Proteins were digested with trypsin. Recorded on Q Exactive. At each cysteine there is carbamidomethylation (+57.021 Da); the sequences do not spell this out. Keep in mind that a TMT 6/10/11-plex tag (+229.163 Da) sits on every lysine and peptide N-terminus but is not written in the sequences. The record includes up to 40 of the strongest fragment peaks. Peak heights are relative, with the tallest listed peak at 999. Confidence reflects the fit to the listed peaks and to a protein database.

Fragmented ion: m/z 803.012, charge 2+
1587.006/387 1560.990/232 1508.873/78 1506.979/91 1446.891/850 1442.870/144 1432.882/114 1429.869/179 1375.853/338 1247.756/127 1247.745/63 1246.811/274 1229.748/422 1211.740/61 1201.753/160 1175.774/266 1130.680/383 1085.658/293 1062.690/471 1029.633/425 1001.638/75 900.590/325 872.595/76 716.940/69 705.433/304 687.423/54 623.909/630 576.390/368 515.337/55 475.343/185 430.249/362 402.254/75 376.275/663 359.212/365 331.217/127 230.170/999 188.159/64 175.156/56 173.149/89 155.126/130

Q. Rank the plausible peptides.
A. EAIKETVK
Probability correct: 99%
Also possible: none

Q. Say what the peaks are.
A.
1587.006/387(unknown) 1560.990/232(unknown) 1508.873/78(unknown) 1506.979/91(unknown) 1446.891/850(unknown) 1442.870/144(unknown) 1432.882/114(unknown) 1429.869/179(unknown) 1375.853/338(unknown) 1247.756/127(unknown) 1247.745/63(unknown) 1246.811/274(y7) 1229.748/422(b7) 1211.740/61(b7-18) 1201.753/160(a7) 1175.774/266(y6) 1130.680/383(b6) 1085.658/293(unknown) 1062.690/471(y5) 1029.633/425(b5) 1001.638/75(a5) 900.590/325(b4) 872.595/76(a4) 716.940/69(unknown) 705.433/304(y4) 687.423/54(y4-18) 623.909/630(y7(2+)) 576.390/368(y3) 515.337/55(a3) 475.343/185(y2) 430.249/362(b2) 402.254/75(a2) 376.275/663(y1) 359.212/365(b1) 331.217/127(a1) 230.170/999(cleaved tag) 188.159/64(unknown) 175.156/56(unknown) 173.149/89(unknown) 155.126/130(unknown)

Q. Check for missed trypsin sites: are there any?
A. Yes; the enzyme missed 1, after K4.

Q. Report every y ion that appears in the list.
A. y1, y2, y3, y4, y5, y6 and y7.

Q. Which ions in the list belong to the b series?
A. b1, b2, b4, b5, b6 and b7.